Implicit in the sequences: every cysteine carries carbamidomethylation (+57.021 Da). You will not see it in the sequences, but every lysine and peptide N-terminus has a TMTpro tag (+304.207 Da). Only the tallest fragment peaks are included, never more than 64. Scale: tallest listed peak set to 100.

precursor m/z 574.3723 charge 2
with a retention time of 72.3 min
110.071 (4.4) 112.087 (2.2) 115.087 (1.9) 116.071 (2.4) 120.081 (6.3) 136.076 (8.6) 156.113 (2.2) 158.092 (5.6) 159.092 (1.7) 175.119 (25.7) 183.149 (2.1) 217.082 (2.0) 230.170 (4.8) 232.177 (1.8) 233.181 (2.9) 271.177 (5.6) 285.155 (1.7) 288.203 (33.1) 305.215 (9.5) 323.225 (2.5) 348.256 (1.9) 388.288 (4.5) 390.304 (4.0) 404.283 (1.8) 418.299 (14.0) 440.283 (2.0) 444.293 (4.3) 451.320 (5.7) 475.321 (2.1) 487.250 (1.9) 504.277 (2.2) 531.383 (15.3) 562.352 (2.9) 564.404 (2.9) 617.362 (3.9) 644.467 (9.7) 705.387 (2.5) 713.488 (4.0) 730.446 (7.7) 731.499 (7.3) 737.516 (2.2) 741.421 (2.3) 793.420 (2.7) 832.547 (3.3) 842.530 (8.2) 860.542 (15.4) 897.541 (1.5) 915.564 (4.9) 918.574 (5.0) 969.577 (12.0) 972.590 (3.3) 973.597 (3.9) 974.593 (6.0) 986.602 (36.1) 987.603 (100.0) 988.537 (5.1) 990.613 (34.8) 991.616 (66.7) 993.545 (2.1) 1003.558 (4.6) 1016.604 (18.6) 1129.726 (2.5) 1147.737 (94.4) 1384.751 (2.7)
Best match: LIISELR
Chance of being right: 50%
Lower-ranked matches: LLLSELR, 50%
Annotated peaks (first sequence): 1147.74 p+ | 288.20 y2+ | 175.12 y1+ | 860.54 b5+ | 531.38 b2+ | 418.30 b1+ | 644.47 b3+ | 305.22 intact tag | 842.53 b5-H2O+ | 730.45 y6+ | 731.50 b4+ | 271.18 y2-NH3+ | 158.09 y1-NH3+ | 713.49 b4-H2O+ | 390.30 a1+ | 617.36 y5+ | 832.55 a5+ | 504.28 y4+ | 112.09 imm. R-NH3 | 487.25 y4-NH3+

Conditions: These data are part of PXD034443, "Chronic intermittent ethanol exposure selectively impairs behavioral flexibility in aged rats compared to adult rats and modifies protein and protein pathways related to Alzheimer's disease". Organism: Rattus norvegicus. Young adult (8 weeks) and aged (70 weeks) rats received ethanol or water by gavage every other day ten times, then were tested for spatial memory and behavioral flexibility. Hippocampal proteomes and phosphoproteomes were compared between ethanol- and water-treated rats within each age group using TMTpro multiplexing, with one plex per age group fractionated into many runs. Recorded for this sample: material: hippocampus; time: aged (70 weeks old at start); tmt mix: ethanol gavage and water gavage rats; fraction: 12. The protease used was trypsin. The instrument in this experiment was Q Exactive HF.